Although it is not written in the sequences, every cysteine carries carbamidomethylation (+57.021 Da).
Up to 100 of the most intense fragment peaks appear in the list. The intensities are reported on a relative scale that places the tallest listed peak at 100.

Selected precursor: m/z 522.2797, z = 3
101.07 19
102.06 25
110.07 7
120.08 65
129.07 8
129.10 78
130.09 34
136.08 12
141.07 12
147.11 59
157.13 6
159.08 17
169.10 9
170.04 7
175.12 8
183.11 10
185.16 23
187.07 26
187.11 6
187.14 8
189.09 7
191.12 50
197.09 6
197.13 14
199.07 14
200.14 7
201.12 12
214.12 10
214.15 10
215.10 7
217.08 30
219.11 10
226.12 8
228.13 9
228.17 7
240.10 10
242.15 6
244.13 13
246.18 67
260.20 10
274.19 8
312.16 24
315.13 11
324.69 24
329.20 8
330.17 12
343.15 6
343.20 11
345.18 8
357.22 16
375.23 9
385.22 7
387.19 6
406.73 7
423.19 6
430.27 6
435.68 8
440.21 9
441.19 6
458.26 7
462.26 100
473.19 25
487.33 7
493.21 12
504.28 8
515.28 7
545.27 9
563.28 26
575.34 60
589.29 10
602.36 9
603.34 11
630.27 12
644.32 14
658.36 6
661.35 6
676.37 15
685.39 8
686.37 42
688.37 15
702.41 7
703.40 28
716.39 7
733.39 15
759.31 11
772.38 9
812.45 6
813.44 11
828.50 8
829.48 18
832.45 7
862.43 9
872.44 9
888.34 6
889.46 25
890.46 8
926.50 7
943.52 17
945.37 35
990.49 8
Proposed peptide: AFKDTLGEQISEVK
Assignment confidence: very high
PTMs: none | Chemical formula: C69H113N17O24 | Precursor mass error: +1.8 ppm | Cleavages seen: 10 of 13 | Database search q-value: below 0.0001 | Protein: Chaperone protein HtpG (htpG, A0AAI8MM16) | Species: Helicobacter cinaedi | Precursor neutral mass: 1563.817 Da
Fragment assignments: 462.26: y4, 129.10: y1-H2O, 246.18: y2, 120.08: imm F, 575.34: y5, 147.11: y1, 191.12: a2, 686.37: y6-NH3, 130.09: y1-NH3, 217.08: internal-DT, 703.40: y6, 187.07: internal-GE, 563.28: b5, 889.46: y8, 102.06: imm E, 312.16: internal-DTL-H2O, 101.07: imm Q, 159.08: internal-GE-CO, 357.22: y3-H2O, 676.37: b6, 733.39: b7, 199.07: internal-DT-H2O, 244.13: internal-KD, 330.17: internal-DTL, 201.12: internal-IS, 315.13: internal-GEQ, 343.20: y6-H2O(2+), 214.15: internal-QI-CO, 183.11: internal-IS-H2O, 219.11: b2, 862.43: b8, 872.44: y8-NH3, 375.23: y3, 545.27: b5-H2O, 685.39: y6-H2O, 329.20: b3-H2O, 990.49: b9, 345.18: internal-KDT, 458.26: internal-KDTL, 189.09: internal-DT-CO, 832.45: y7, 228.17: y2-H2O, 658.36: b6-H2O, 242.15: internal-QI, 387.19: internal-DTLG

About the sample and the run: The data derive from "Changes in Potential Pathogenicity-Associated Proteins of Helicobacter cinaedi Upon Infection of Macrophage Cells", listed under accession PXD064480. Organism(s): Helicobacter cinaedi CCUG 18818 = ATCC BAA-847. Sample details: strain: ATCC BAA-847. Protein cleavage by trypsin. These spectra were measured on Q Exactive HF.